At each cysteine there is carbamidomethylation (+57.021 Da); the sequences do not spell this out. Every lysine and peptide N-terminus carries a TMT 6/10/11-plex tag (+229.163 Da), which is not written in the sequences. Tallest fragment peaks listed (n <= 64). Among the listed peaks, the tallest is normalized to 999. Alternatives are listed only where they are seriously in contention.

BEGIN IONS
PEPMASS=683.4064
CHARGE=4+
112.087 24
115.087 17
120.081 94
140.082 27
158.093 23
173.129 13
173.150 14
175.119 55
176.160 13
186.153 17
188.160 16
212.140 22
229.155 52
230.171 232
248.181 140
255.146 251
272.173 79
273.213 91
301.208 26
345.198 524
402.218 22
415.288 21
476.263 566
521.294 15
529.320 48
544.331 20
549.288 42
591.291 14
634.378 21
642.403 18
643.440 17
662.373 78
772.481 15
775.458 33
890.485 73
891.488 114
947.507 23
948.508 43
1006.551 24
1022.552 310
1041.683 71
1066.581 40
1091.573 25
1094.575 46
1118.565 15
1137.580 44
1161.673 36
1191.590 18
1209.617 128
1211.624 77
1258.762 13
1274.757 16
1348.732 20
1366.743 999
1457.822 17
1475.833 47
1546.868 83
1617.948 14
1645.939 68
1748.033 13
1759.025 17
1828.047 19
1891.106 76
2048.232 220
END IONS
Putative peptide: CTLAEKLGGSAVISLEGKPL - high, 90%
Elemental formula: C113[13C]12H215N26[15N]3O35S
Calculated mass: 2729.5970 Da
Mass error: -0.2 ppm
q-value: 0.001
Protein match: Cofilin-1 (CFL1, P23528)
Protein positions: 147-166
Neutral mass: 2729.596 Da
Order taken from the database: C1-K6, G8-S10, S14-L15, G17-K18, P19-L20
Peak identities:
y2: 229.155
y4: 643.440
y5: 772.481
b6: 1161.673
b7: 1274.757
b10: 1475.833
b11: 1546.868
b12: 1645.939
b13: 1759.025
b10-18: 1457.822
b14-18: 1828.047
a12: 1617.948
intact tag: 230.171

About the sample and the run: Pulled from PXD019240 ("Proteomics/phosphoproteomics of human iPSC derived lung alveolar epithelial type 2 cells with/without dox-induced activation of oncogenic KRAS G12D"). Sample source (organism): Homo sapiens. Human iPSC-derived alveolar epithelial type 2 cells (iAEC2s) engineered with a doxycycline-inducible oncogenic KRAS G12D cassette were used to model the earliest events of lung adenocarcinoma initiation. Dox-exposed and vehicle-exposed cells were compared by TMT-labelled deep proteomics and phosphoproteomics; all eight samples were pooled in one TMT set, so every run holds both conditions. The sample: strain: iPSC line with NKX2-1 GFP and SFTPC tdTomato reporters; material: iPSC-derived alveolar epithelial type 2 cells; genotype: doxycycline-inducible KRAS G12D in AAVS1; extract: whole proteome; tmt mix: doxycycline vs vehicle. Proteins were subjected to digestion with trypsin. Instrument for these spectra: Q Exactive HF-X. Processing: isotope clusters collapsed and converted to charge 1; other peaks left as measured.